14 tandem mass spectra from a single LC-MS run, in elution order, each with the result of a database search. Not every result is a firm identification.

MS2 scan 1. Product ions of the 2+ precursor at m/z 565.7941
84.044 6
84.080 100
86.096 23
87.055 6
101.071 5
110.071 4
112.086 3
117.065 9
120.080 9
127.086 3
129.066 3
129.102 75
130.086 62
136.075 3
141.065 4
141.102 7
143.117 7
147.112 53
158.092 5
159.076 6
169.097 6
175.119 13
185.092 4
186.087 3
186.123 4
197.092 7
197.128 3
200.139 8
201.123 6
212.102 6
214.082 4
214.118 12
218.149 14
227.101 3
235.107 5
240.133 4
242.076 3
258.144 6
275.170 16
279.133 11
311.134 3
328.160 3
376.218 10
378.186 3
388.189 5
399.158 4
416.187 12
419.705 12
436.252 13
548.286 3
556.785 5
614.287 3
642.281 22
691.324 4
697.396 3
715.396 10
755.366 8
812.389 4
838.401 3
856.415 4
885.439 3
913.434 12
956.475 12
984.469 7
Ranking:
  (+57.02)-SDRPELTGAK (confidence 0.75)
Identified fragments: 147.11 = y1+ +K, 218.15 = y2+ +A, 275.17 = y3+ +G, 376.22 = y4+ +T, 715.40 = y7+ +PEL, 436.25 = y8++ +R, 416.19 = b3+ +(+57.02)-SDR, 642.28 = b5+ +PE, 755.37 = b6+ +L, 378.19 = b6++, 856.42 = b7+ +T, 913.43 = b8+ +G, 984.47 = b9+ +A, 129.10 = y1-H2O+, 130.09 = y1-NH3+, 200.14 = y2-H2O+, 201.12 = y2-NH3+, 258.14 = y3-NH3+, 242.08 = b2-H2O+, 399.16 = b3-NH3+, 838.40 = b7-H2O+, 419.71 = b7-H2O++, 117.07 = a1+, 388.19 = a3+, 614.29 = a5+, 885.44 = a8+, 956.48 = a9+, 556.79 = parent-H2O++, 101.07 = int. GA-CO, 129.07 = int. GA, 141.07 = int. TG-H2O, 159.08 = int. TG, 227.10 = int. PE, 84.04 = imm E-H2O, 84.08 = imm K-NH3, 86.10 = imm L/I, 112.09 = imm R-NH3

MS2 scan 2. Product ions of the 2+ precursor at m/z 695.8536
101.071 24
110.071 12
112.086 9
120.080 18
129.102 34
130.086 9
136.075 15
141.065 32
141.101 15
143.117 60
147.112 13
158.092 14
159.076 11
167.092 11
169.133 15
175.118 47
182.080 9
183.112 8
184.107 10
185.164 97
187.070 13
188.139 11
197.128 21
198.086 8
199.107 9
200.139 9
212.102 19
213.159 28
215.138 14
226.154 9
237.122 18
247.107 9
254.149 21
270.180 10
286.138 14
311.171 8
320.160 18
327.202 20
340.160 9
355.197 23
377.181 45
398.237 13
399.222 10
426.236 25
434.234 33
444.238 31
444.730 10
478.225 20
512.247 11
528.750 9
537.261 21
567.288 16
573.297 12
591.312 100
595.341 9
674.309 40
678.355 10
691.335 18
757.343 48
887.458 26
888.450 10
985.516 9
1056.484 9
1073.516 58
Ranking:
  LVGEIM(+57.02)QETGTR (confidence 0.20)
  (+57.02)-LVGEIMQETGTR (confidence 0.10)
The fragments leave the site open.
Identified fragments, assuming the first: 175.12 = y1+ +R, 434.23 = y4+ +TGT, 691.34 = y6+ +QE, 213.16 = b2+ +LV, 270.18 = b3+ +G, 399.22 = b4+ +E, 158.09 = y1-NH3+, 674.31 = y6-NH3+, 185.16 = a2+, 286.14 = int. VGE, 101.07 = imm Q, 112.09 = imm R-NH3

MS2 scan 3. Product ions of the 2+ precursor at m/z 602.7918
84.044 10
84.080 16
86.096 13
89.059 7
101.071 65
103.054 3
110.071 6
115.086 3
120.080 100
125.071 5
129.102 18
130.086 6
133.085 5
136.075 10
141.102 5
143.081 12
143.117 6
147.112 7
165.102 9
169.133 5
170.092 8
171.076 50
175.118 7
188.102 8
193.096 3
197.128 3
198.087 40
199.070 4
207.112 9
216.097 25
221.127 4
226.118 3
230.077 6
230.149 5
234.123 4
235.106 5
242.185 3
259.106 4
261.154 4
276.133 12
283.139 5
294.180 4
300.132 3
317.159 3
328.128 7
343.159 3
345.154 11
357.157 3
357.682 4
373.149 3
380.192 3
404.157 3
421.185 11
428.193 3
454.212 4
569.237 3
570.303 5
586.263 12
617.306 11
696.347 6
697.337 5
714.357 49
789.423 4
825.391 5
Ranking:
  (+57.02)-ASFQPPVC(+57.02)NK (confidence 0.75)
Identified fragments: 147.11 = y1+ +K, 261.15 = y2+ +N, 421.19 = y3+ +C(+57.02), 617.31 = y5+ +PV, 714.36 = y6+ +P, 357.68 = y6++, 216.10 = b2+ +(+57.02)-AS, 129.10 = y1-H2O+, 130.09 = y1-NH3+, 404.16 = y3-NH3+, 697.34 = y6-NH3+, 825.39 = y7-NH3+, 198.09 = b2-H2O+, 345.15 = b3-H2O+, 101.07 = a1+, 188.10 = a2+, 169.13 = int. PV-CO, 197.13 = int. PV, 207.11 = int. SF-CO, 226.12 = int. QP, 235.11 = int. SF, 276.13 = int. FQ, 294.18 = int. PPV, 357.16 = int. PVC(+57.02), 454.21 = int. PPVC(+57.02), 84.04 = imm Q-NH3, 84.08 = imm K-NH3, 120.08 = imm F

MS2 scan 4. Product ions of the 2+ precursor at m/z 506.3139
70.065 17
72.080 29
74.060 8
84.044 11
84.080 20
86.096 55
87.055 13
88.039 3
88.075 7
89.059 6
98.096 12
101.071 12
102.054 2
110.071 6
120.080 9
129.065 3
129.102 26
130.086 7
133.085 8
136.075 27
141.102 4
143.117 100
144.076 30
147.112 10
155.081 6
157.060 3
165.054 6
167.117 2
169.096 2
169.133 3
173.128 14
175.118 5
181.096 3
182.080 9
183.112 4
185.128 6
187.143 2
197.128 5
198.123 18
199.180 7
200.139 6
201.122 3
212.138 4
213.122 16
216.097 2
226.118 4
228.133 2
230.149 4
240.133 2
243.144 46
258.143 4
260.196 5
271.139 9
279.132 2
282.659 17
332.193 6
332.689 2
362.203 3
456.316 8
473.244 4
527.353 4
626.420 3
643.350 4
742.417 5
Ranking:
  (+57.02)-LSQVAPVLK (confidence 0.75)
Identified fragments: 147.11 = y1+ +K, 260.20 = y2+ +L, 456.32 = y4+ +PV, 527.35 = y5+ +A, 626.42 = y6+ +V, 258.14 = b2+ +(+57.02)-LS, 129.10 = y1-H2O+, 130.09 = y1-NH3+, 240.13 = b2-H2O+, 143.12 = a1+, 230.15 = a2+, 70.07 = imm P, 72.08 = imm V, 84.04 = imm Q-NH3, 84.08 = imm K-NH3, 86.10 = imm L/I, 101.07 = imm Q

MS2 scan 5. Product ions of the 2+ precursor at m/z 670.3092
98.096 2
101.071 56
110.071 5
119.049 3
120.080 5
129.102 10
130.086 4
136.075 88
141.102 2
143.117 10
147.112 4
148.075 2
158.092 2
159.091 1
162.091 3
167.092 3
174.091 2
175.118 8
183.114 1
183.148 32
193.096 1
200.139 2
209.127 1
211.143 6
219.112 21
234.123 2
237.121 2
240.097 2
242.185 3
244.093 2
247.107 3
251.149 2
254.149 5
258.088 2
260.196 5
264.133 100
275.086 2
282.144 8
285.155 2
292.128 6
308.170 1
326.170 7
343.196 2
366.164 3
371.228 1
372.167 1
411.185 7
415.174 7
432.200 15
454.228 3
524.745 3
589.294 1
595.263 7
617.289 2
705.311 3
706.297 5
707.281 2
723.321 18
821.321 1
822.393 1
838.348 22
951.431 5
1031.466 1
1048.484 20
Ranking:
  (+57.02)-AYPIDQYPC(+57.02)R (confidence 0.70)
Identified fragments: 175.12 = y1+ +R, 432.20 = y3+ +PC(+57.02), 595.26 = y4+ +Y, 723.32 = y5+ +Q, 838.35 = y6+ +D, 951.43 = y7+ +I, 1048.48 = y8+ +P, 524.75 = y8++, 292.13 = b2+ +(+57.02)-AY, 617.29 = b5+ +PID, 158.09 = y1-NH3+, 415.17 = y3-NH3+, 706.30 = y5-NH3+, 821.32 = y6-NH3+, 1031.47 = y8-NH3+, 101.07 = a1+, 264.13 = a2+, 589.29 = a5+, 183.15 = int. PI-CO, 211.14 = int. PI, 244.09 = int. DQ, 258.09 = int. PC(+57.02), 326.17 = int. PID, 454.23 = int. PIDQ, 136.08 = imm Y

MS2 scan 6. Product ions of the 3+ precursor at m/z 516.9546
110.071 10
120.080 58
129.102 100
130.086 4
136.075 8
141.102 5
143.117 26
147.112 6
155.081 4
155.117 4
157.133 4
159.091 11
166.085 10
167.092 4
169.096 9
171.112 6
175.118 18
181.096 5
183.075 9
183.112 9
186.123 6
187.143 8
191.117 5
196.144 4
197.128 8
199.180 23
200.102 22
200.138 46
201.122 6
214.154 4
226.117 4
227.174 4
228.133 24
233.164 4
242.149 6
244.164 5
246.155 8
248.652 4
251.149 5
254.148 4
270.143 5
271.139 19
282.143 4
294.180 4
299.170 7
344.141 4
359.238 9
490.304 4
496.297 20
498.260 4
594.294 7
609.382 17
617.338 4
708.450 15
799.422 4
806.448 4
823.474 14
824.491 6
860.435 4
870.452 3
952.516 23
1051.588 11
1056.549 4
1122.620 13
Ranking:
  (+57.02)-VAAQAVEDVLHIAR (confidence 0.70)
Identified fragments: 175.12 = y1+ +R, 246.16 = y2+ +A, 359.24 = y3+ +I, 496.30 = y4+ +H, 248.65 = y4++, 609.38 = y5+ +L, 708.45 = y6+ +V, 823.47 = y7+ +D, 952.52 = y8+ +E, 1051.59 = y9+ +V, 1122.62 = y10+ +A, 228.13 = b2+ +(+57.02)-VA, 299.17 = b3+ +A, 498.26 = b5+ +QA, 806.45 = y7-NH3+, 129.10 = a1+, 200.14 = a2+, 143.12 = int. AV-CO, 171.11 = int. AV, 200.10 = int. AQ, 251.15 = int. LH, 271.14 = int. AAQ, 344.14 = int. VED, 110.07 = imm H

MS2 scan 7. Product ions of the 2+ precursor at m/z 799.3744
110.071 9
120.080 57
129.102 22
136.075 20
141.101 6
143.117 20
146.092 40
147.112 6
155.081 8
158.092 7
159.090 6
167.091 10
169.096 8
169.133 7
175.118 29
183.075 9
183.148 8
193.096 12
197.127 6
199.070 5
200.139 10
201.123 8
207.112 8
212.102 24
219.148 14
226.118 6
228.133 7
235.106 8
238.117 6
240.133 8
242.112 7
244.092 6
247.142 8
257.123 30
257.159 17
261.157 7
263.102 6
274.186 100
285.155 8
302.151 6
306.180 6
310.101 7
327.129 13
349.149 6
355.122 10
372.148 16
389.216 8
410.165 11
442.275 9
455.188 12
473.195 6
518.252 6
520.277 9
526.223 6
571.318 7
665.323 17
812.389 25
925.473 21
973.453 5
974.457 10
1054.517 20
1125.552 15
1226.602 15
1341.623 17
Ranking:
  (+57.02)-AQDTAELFFEDVR (confidence 0.70)
Identified fragments: 175.12 = y1+ +R, 274.19 = y2+ +V, 389.22 = y3+ +D, 518.25 = y4+ +E, 665.32 = y5+ +F, 812.39 = y6+ +F, 925.47 = y7+ +L, 1054.52 = y8+ +E, 1125.55 = y9+ +A, 1226.60 = y10+ +T, 1341.62 = y11+ +D, 257.12 = b2+ +(+57.02)-AQ, 372.15 = b3+ +D, 473.20 = b4+ +T, 158.09 = y1-NH3+, 257.16 = y2-NH3+, 355.12 = b3-NH3+, 455.19 = b4-H2O+, 526.22 = b5-H2O+, 244.09 = int. QD, 261.16 = int. LF, 120.08 = imm F

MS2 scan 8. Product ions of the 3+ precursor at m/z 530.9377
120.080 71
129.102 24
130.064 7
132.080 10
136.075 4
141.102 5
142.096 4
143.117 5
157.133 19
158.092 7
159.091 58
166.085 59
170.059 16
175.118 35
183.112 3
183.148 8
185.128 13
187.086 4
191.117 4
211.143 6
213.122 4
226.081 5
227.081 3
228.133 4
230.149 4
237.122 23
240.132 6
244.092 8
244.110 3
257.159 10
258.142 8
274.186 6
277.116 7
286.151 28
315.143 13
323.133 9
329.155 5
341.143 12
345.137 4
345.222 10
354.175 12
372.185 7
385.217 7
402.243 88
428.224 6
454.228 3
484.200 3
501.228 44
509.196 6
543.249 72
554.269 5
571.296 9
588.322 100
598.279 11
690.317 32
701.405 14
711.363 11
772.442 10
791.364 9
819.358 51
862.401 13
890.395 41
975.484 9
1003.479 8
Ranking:
  (+57.02)-RDVDFEAIWGAVR (confidence 0.70)
Identified fragments: 175.12 = y1+ +R, 274.19 = y2+ +V, 345.22 = y3+ +A, 402.24 = y4+ +G, 588.32 = y5+ +W, 701.41 = y6+ +I, 772.44 = y7+ +A, 329.16 = b2+ +(+57.02)-RD, 428.22 = b3+ +V, 543.25 = b4+ +D, 690.32 = b5+ +F, 819.36 = b6+ +E, 890.40 = b7+ +A, 1003.48 = b8+ +I, 158.09 = y1-NH3+, 257.16 = y2-NH3+, 385.22 = y4-NH3+, 571.30 = y5-NH3+, 286.15 = y5-NH3++, 791.36 = a6+, 862.40 = a7+, 975.48 = a8+, 157.13 = int. AI-CO, 185.13 = int. AI, 228.13 = int. GAV, 277.12 = int. FE, 315.14 = int. WGA, 120.08 = imm F, 159.09 = imm W

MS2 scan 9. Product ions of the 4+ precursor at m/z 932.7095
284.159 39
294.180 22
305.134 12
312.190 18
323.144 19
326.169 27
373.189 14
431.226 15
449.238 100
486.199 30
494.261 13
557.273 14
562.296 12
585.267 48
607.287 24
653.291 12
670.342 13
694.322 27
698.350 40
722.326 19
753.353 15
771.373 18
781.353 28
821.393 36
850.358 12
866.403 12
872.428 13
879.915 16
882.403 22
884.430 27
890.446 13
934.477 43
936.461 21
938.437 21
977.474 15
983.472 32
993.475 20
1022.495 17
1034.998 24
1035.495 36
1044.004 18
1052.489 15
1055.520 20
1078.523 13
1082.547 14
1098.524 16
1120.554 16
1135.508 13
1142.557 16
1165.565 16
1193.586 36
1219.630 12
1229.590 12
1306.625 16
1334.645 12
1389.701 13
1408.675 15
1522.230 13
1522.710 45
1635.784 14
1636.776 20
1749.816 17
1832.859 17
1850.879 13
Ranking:
  VHPDLC(+57.02)VIWVDAHTDINTPLTTSSGNLHGQPVSF (confidence 0.90)
Modified residues: carbamidomethylation on C6
Intensity explained: 53%
Bonds covered: 16 of 33
Residues the ladder does not order: V1-L5, A12-D15, P19-T22, G25-L27, H28-Q30, P31-F34
Identified fragments: 449.24 = y4+, 771.37 = y7+ +HGQ, 1055.52 = y10+ +GNL, 1142.56 = y11+ +S, 1229.59 = y12+ +S, 562.30 = b5+, 722.33 = b6+ +C(+57.02), 821.39 = b7+ +V, 934.48 = b8+ +I, 1120.55 = b9+ +W, 1219.63 = b10+ +V, 1334.65 = b11+ +D, 879.92 = b15++, 936.46 = b16++ +I, 993.48 = b17++ +N, 1044.00 = b18++ +T, 431.23 = y4-H2O+, 1035.00 = b18-H2O++, 1035.50 = b18-NH3++, 284.16 = int. PVS, 294.18 = int. TPL-H2O, 312.19 = int. TPL, 323.14 = int. HGQ, 326.17 = int. PDL, 373.19 = int. LC(+57.02)V, 486.20 = int. PDLC(+57.02), 585.27 = int. PDLC(+57.02)V, 698.35 = int. PDLC(+57.02)VI

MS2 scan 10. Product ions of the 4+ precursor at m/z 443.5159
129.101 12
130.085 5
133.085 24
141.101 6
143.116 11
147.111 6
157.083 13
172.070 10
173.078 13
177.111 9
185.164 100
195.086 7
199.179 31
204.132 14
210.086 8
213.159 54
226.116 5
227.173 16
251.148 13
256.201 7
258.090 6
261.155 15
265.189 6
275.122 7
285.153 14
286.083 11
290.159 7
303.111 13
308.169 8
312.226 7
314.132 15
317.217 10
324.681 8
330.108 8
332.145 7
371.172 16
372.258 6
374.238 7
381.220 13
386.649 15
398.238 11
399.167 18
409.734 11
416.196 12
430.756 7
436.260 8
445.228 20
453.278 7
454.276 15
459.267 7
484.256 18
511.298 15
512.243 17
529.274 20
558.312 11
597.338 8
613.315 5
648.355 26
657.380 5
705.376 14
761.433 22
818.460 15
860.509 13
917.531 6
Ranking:
  LLGNMIVIVLGH(+57.02)HLGK (confidence 0.45)
  LLGNMIVIVLGHH(+57.02)LGK (confidence 0.25)
The fragments leave the site open.
Identified fragments, assuming the first: 147.11 = y1+ +K, 204.13 = y2+ +G, 317.22 = y3+ +L, 454.28 = y4+ +H, 648.36 = y5+ +H(+57.02), 324.68 = y5++, 705.38 = y6+ +G, 818.46 = y7+ +L, 409.73 = y7++, 917.53 = y8+ +V, 459.27 = y8++, 227.17 = b2+ +LL, 398.24 = b4+ +GN, 529.27 = b5+ +M, 129.10 = y1-H2O+, 130.09 = y1-NH3+, 199.18 = a2+, 256.20 = a3+, 285.15 = int. LGN, 303.11 = int. GNM, 308.17 = int. HLG, 312.23 = int. VIV, 416.20 = int. LGNM, 445.23 = int. H(+57.02)HL

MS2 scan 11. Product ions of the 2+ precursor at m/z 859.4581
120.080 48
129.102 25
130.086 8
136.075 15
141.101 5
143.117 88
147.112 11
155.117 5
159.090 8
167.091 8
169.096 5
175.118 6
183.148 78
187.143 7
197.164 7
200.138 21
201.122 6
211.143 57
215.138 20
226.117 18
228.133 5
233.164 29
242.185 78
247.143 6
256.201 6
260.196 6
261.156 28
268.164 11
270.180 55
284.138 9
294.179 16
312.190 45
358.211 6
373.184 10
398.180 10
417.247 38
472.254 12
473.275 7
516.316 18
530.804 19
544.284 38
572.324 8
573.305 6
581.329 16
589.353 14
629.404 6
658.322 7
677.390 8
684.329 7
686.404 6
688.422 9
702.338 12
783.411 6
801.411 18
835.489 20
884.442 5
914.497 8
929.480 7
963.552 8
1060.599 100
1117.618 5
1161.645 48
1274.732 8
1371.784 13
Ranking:
  (+57.02)-IVFVLC(+57.02)SALNPWNK (confidence 0.75)
Identified fragments: 147.11 = y1+ +K, 261.16 = y2+ +N, 544.28 = y4+ +PW, 658.32 = y5+ +N, 929.48 = y8+ +SAL, 270.18 = b2+ +(+57.02)-IV, 417.25 = b3+ +F, 516.32 = b4+ +V, 629.40 = b5+ +L, 129.10 = y1-H2O+, 130.09 = y1-NH3+, 143.12 = a1+, 242.19 = a2+, 200.14 = int. LN-CO, 228.13 = int. LN, 247.14 = int. VF, 284.14 = int. PW, 398.18 = int. NPW, 120.08 = imm F, 159.09 = imm W

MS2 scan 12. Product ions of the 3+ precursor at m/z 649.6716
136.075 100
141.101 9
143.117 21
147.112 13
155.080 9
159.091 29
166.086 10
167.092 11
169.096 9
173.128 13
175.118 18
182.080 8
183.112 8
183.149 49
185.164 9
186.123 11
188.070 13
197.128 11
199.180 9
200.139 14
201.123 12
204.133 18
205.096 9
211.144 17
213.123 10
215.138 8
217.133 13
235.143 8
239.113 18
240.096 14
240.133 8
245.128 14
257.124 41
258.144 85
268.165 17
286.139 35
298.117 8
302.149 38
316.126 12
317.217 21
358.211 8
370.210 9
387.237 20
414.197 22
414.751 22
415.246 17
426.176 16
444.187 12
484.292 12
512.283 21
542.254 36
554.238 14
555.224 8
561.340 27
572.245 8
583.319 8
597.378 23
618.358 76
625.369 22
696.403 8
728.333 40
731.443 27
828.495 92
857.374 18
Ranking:
  (+57.02)-DIQQWEYVPLGPFLGK (confidence 0.75)
Identified fragments: 147.11 = y1+ +K, 204.13 = y2+ +G, 317.22 = y3+ +L, 561.34 = y5+ +PF, 618.36 = y6+ +G, 731.44 = y7+ +L, 828.50 = y8+ +P, 414.75 = y8++, 286.14 = b2+ +(+57.02)-DI, 414.20 = b3+ +Q, 542.25 = b4+ +Q, 728.33 = b5+ +W, 857.37 = b6+ +E, 186.12 = y2-H2O+, 258.14 = a2+, 155.08 = int. GP, 183.15 = int. PL-CO, 197.13 = int. VP, 211.14 = int. PL, 217.13 = int. PF-CO, 245.13 = int. PF, 257.12 = int. QQ, 268.17 = int. PLG, 298.12 = int. WE-H2O, 302.15 = int. GPF, 316.13 = int. WE, 358.21 = int. PFL, 370.21 = int. IQQ, 426.18 = int. QWE-H2O, 444.19 = int. QWE, 512.28 = int. PLGPF, 572.25 = int. QQWE, 625.37 = int. PLGPFL, 136.08 = imm Y, 159.09 = imm W

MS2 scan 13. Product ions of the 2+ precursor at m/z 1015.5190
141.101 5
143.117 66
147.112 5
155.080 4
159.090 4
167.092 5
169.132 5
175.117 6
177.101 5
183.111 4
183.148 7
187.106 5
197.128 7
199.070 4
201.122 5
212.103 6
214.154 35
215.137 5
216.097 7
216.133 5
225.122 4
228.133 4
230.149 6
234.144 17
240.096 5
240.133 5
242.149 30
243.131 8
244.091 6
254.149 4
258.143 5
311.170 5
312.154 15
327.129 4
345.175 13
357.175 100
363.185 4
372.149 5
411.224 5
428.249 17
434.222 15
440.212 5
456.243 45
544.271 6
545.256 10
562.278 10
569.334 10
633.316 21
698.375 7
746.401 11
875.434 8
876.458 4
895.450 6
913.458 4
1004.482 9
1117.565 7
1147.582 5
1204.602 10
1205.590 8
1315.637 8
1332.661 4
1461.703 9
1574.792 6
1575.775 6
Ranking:
  (+57.02)-LADVLEQSLEELAQAESK (confidence 0.75)
Identified fragments: 147.11 = y1+ +K, 234.14 = y2+ +S, 363.19 = y3+ +E, 434.22 = y4+ +A, 562.28 = y5+ +Q, 633.32 = y6+ +A, 746.40 = y7+ +L, 875.43 = y8+ +E, 1004.48 = y9+ +E, 1117.57 = y10+ +L, 1204.60 = y11+ +S, 1332.66 = y12+ +Q, 1461.70 = y13+ +E, 1574.79 = y14+ +L, 242.15 = b2+ +(+57.02)-LA, 357.18 = b3+ +D, 456.24 = b4+ +V, 569.33 = b5+ +L, 698.38 = b6+ +E, 913.46 = b8+ +QS, 216.13 = y2-H2O+, 345.18 = y3-H2O+, 544.27 = y5-H2O+, 545.26 = y5-NH3+, 1315.64 = y12-NH3+, 895.45 = b8-H2O+, 143.12 = a1+, 214.15 = a2+, 428.25 = a4+, 183.11 = int. SL-H2O, 201.12 = int. SL, 215.14 = int. LE-CO, 216.10 = int. QS, 225.12 = int. LE-H2O, 243.13 = int. LE

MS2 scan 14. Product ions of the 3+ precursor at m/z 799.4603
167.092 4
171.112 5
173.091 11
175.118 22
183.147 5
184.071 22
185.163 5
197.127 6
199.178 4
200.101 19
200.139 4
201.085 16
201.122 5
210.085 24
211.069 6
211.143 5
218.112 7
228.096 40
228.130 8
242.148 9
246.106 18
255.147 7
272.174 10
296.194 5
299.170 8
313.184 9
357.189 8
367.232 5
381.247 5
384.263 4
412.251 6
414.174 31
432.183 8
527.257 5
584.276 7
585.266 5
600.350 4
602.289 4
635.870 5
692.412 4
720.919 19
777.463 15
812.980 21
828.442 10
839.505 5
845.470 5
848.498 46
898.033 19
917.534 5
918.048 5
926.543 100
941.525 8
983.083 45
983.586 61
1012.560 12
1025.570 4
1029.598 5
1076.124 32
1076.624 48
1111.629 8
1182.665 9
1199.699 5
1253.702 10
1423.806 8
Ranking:
  (+57.02)-STWLGVAALGLAAVALGTVAWRR (confidence 0.65)
Identified fragments: 175.12 = y1+ +R, 845.47 = y7+, 1029.60 = y9+ +AL, 1199.70 = y11+ +AV, 600.35 = y11++, 635.87 = y12++ +A, 692.41 = y13++ +L, 720.92 = y14++ +G, 777.46 = y15++ +L, 812.98 = y16++ +A, 848.50 = y17++ +A, 898.03 = y18++ +V, 926.54 = y19++ +G, 983.08 = y20++ +L, 1076.12 = y21++ +W, 246.11 = b2+ +(+57.02)-ST, 432.18 = b3+ +W, 602.29 = b5+ +LG, 1111.63 = b22++, 828.44 = y7-NH3+, 941.53 = y8-NH3+, 1012.56 = y9-NH3+, 1182.67 = y11-NH3+, 1253.70 = y12-NH3+, 1423.81 = y14-NH3+, 917.53 = y19-H2O++, 228.10 = b2-H2O+, 414.17 = b3-H2O+, 527.26 = b4-H2O+, 584.28 = b5-H2O+, 218.11 = a2+, 171.11 = int. LG, 201.12 = int. TV, 242.15 = int. VAA, 299.17 = int. GVAA, 313.18 = int. AALG, 357.19 = int. WLG, 983.59 = y20++ M+1, 1076.62 = y21++ M+1

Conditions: Runs compare knockout and wild-type samples across two acquisition batches. The later batch pairs liver and lung samples from individual knockout and wild-type animals; the earlier batch splits samples into H and L groups. The sample: genotype: wild type. Proteins were digested with trypsin. Fragmentation was carried out by HCD.